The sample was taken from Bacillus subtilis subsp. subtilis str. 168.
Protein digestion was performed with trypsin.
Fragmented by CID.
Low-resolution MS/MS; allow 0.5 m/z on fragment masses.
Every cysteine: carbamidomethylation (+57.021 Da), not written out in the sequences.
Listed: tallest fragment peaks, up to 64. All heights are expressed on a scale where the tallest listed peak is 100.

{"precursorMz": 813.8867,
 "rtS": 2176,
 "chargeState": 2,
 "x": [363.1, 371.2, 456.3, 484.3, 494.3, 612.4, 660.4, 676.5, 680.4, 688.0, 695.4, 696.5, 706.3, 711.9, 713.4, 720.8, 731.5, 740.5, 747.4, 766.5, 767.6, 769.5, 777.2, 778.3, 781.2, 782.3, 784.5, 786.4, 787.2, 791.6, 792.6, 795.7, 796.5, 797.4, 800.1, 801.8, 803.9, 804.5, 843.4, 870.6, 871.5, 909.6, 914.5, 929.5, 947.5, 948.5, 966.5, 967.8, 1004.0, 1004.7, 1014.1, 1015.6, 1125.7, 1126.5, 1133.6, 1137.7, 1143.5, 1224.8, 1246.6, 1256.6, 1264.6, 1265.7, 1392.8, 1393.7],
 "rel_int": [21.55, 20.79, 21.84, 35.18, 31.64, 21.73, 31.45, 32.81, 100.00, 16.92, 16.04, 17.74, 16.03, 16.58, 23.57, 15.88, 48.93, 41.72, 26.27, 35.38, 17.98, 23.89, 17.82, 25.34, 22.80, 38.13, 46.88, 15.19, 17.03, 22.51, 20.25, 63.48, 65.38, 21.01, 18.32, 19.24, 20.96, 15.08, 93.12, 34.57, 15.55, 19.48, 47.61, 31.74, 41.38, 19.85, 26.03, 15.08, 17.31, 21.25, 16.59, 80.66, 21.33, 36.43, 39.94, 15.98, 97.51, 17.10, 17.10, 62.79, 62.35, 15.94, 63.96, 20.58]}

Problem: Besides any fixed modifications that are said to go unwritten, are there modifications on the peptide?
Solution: No, none.

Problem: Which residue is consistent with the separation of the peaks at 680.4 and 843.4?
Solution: Gap 163.0: tyrosine (Y), residue mass 163.1.

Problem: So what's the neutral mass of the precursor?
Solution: M = (m/z − 1.00728) × 2 = 1625.759 Da.

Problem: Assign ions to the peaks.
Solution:
| m/z | ion |
|---|---|
| 680.4 | y6 |
| 1143.5 | y10 |
| 843.4 | y7 |
| 1015.6 | y9 |
| 1392.8 | b13 |
| 1256.6 | y11 |
| 1264.6 | b12 |
| 914.5 | y8 |
| 784.5 | b8 |
| 740.5 | b14 2+ |
| 947.5 | b9 |
| 1133.6 | b11 |
| 766.5 | b8-H2O |
| 484.3 | b5 |
| 929.5 | b9-H2O |
| 494.3 | y4 |
| 713.4 | b7 |
| 456.3 | a5 |
| 612.4 | b6 |
| 363.1 | y3 |
| 1004.7 | b10 |
| 371.2 | b4 |
| 1393.7 | b13 isotope |
| 948.5 | b9 isotope |
| 767.6 | b8-H2O isotope |
| 1246.6 | b12-H2O |
| 695.4 | b7-H2O |
| 1265.7 | b12 isotope |
| 720.8 | y13 2+ |

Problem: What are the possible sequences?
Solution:
  GEALIQTAYGEMKSE 99%

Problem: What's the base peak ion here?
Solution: Peak at m/z 680.4, assigned y6: the last 6 residues (GEMKSE), charge 1+.

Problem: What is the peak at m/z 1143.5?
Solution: m/z: 1143.5 | Ion: y10 | Description: the last 10 residues (QTAYGEMKSE), charge 1+

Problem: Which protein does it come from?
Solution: Transcription attenuation protein MtrB (mtrB, P19466), residues 59 to 73.

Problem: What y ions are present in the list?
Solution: y3, y4, y6, y7, y8, y9, y10, y11 and y13.